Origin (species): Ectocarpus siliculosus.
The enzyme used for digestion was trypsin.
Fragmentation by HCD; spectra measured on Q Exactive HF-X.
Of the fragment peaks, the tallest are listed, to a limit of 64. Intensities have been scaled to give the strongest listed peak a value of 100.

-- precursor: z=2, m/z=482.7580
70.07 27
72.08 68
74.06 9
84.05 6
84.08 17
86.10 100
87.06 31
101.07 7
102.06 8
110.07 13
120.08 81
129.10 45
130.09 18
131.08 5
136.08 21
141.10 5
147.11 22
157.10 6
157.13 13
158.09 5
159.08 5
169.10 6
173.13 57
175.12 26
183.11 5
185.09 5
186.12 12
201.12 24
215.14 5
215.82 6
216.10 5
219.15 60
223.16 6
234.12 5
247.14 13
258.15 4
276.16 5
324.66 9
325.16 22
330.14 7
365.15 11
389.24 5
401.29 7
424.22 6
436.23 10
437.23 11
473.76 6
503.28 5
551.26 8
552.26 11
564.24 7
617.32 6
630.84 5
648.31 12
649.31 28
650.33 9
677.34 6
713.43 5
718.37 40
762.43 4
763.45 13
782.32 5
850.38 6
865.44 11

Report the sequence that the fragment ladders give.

The precursor, m/z 482.7580 with charge state 2+, has neutral mass 963.501 Da.

y-ion ladder, read starting at the C-terminus, from H2O plus a proton (19.018):
y1 147.11: +128.09 = K
y2 276.16: +129.05 = E
y3 389.24: +113.08 = L/I
y4 503.28: +114.04 = N
y5 617.32: +114.04 = N
y6 718.37: +101.05 = T
y7 865.44: +147.07 = F
Beyond the last y ion, up to the whole peptide (MH+): 99.07 = V

The spectrum is assigned to VFTNNLEK, calculated mass 963.503 Da. Note that the steps do not separate L from I.

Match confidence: 99%
Peak assignments:
- V immonium, 72.08
- T immonium, 74.06
- E-H2O immonium, 84.05
- K-NH3 immonium, 84.08
- L/I immonium, 86.10
- N immonium, 87.06
- E immonium, 102.06
- F immonium, 120.08
- y_1-H2O, 129.10
- y_1-NH3, 130.09
- y_1, 147.11
- int TN, 216.10
- a_2, 219.15
- b_2, 247.14
- y_2-H2O, 258.15
- y_2, 276.16
- int TNN, 330.14
- y_3, 389.24
- y_7-H2O^2+, 424.22
- parent-H2O^2+, 473.76
- y_4, 503.28
- y_5, 617.32
- y_6, 718.37
- y_7, 865.44